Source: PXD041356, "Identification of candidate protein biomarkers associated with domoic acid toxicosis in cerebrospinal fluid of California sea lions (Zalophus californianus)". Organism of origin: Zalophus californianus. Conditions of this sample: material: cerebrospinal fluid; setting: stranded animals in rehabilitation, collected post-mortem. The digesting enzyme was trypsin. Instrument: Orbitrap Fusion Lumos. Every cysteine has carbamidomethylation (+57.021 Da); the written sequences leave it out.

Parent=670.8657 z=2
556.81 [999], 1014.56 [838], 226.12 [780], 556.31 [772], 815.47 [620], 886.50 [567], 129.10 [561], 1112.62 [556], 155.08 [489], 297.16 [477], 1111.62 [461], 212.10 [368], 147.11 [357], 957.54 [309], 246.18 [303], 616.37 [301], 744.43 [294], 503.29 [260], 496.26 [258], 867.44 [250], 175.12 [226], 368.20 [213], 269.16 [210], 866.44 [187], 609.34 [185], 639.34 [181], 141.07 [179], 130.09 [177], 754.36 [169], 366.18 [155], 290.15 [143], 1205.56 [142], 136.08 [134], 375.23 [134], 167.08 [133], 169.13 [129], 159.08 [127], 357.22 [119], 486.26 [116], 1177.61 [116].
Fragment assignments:
y1 147.11
y2 246.18
y3 375.23
y4 503.29
y5 616.37
y6 744.43
y7 815.47
y8 886.50
y9 957.54
y10 1014.56
y11 1111.62
y11^2 556.31
b2 159.08
y1-H2O 129.10
y1-NH3 130.09
y3-H2O 357.22
y4-NH3 486.26
b2-H2O 141.07
b3-H2O 212.10
b5-H2O 366.18
internal-PG 155.08
internal-APG 226.12
internal-APGA 297.16
internal-PGAAA 368.20
internal-PGAAAQ 496.26
y11^2+i 556.81
y11+i 1112.62
Top candidate: ASAPGAAAQIQEVK, probability 99%
Modifications: none
Elemental formula: C57H97N17O20
Theoretical neutral mass: 1339.7096 Da
Precursor error: +5.4 ppm
Share of listed intensity explained: 83%
Bonds covered: 12 of 13
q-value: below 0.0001
Protein match: Anion exchange protein (SLC4A1, A0A6J2FKI6)
Residues: 781-794
Protein's organism: Zalophus californianus
Observed mass: 1339.717 Da